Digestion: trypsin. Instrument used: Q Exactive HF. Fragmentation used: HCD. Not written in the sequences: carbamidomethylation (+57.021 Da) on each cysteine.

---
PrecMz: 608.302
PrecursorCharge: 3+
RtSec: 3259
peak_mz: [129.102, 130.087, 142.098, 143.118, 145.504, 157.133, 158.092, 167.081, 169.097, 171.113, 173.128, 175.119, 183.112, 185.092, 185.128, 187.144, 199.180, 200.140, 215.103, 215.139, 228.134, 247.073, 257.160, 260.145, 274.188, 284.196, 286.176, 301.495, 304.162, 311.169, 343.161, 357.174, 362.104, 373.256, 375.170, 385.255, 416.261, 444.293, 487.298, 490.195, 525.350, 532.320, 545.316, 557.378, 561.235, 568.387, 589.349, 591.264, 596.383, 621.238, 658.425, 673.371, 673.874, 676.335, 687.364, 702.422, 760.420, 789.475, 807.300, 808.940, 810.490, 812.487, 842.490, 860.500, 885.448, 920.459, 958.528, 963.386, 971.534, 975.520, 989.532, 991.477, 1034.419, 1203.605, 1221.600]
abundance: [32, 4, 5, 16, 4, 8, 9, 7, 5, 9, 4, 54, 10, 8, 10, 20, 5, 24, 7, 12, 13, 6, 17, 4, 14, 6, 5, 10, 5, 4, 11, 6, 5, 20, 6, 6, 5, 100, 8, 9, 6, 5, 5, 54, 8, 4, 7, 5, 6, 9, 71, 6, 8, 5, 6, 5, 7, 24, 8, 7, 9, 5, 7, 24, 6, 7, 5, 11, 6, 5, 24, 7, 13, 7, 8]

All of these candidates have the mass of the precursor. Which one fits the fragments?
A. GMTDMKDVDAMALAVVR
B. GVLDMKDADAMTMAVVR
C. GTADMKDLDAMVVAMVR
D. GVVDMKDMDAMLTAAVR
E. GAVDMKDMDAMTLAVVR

E.

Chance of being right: 0.99
Matched peaks: y4 (444.293) | y6 (658.425) | y5 (557.378) | y1 (175.119) | y8 (860.500) | y7 (789.475) | a3 (200.140) | y3 (373.256) | internal TL-CO (187.144) | y2-NH3 (257.160) | internal AV-CO (143.118) | y2 (274.188) | b3 (228.134) | b10 (1034.419) | internal TL (215.139) | b4 (343.161) | b9 (963.386) | internal LA (185.128) | internal AV (171.113) | y1-NH3 (158.092) | internal DMKD (490.195) | y11 (1221.600) | internal LA-CO (157.133) | y8-H2O (842.490) | internal VD (215.103) | internal LAV (284.196) | internal DMK (375.170) | internal DM (247.073) | y9 (975.520) | internal TLA (286.176) | internal DMD (362.104) | internal MK (260.145)